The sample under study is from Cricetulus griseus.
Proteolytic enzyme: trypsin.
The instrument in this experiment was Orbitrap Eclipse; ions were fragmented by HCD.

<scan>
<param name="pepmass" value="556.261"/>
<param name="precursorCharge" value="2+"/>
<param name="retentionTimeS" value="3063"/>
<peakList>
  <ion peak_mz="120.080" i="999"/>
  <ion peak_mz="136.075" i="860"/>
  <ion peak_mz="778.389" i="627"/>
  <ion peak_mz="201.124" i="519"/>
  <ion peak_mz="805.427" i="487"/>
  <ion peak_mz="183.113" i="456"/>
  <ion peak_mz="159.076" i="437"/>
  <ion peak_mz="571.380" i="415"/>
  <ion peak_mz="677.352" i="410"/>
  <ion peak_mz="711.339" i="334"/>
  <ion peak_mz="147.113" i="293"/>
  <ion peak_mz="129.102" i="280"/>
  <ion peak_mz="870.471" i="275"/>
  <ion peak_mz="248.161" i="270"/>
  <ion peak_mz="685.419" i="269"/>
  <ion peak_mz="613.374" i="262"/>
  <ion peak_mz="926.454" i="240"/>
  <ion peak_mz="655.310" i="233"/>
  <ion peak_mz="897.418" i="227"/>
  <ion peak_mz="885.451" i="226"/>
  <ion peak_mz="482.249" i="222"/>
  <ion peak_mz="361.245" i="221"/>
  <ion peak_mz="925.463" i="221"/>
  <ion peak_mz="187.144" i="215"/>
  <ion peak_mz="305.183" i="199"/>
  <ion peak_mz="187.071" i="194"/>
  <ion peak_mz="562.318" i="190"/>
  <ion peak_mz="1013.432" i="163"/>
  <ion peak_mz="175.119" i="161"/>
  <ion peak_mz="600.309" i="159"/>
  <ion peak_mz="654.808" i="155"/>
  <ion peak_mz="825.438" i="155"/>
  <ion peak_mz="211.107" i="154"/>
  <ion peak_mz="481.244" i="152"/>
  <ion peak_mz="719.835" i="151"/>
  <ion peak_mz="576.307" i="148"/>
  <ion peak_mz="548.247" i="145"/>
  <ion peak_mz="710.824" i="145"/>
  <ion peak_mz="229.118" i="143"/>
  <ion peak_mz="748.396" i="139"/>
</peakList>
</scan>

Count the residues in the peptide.
Length: 11 residues.

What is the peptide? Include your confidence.
DAFTDSAVSAK
Chance of being right: 90%
Alternative assignments: none found

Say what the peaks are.
120.080 imm F; 129.102 y1-H2O; 147.113 y1; 159.076 a2; 187.071 b2; 201.124 y2-NH3; 305.183 y3; 562.318 y6; 677.352 y7; 778.389 y8; 925.463 y9

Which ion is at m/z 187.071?
Ion: b2. m/z: 187.071. Corresponds to the first 2 residues (DA), charge 1+.

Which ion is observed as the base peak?
You are looking at imm F at m/z 120.080, which corresponds to the immonium ion of phenylalanine.

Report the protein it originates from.
Ataxin-2 isoform X3 (Atxn2, A0A9J7FYN4), residues 316 to 326 (not unique: other genes encoding it, 3).